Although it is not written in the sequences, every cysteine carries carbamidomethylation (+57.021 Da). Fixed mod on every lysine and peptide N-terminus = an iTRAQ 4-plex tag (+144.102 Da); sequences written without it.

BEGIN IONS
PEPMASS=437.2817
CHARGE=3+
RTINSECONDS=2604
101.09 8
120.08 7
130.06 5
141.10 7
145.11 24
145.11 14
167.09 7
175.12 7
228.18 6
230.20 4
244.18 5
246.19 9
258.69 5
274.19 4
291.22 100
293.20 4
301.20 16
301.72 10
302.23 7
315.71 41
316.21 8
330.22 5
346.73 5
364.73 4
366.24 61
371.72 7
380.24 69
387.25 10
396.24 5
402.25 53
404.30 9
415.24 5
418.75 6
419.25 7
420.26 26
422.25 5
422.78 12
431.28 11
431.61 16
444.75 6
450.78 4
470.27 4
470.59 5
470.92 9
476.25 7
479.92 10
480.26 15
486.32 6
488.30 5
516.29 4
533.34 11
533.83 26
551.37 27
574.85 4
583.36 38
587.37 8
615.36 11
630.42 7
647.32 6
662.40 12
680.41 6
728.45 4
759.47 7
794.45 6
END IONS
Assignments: {"y1": 291.22, "y3": 551.37, "y4": 680.41, "y5": 794.45, "y6(2+)": 533.83, "b1": 244.18, "b2(2+)": 258.69, "b3": 630.42, "b3(2+)": 315.71, "b4": 759.47, "b4(2+)": 380.24, "y1-17": 274.19, "y4-18": 662.40, "b4-17(2+)": 371.72, "parent-18(3+)": 431.28, "parent-17(3+)": 431.61, "int. KN": 387.25, "int. KNE": 516.29, "imm. F": 120.08}
Candidates:
1. VKNELFK: fairly high
Chemical formula: C53[13C]9H104N13[15N]3O14; Precursor error: +7.8 ppm; Share of listed intensity explained: 43%; Bonds covered: 5 of 6; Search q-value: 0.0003; Neutral mass: 1308.823 Da; Residues whose order the peaks leave open: L5-F6

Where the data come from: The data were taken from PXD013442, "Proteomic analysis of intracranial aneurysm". Source species: Homo sapiens. Experimental condition: material: brain vessel tissue; groups in itraq mix: control and three intracranial aneurysm subgroups (pooled). Proteolysis was carried out with trypsin. The mass spectrometer used was LTQ Orbitrap, with HCD as the fragmentation method.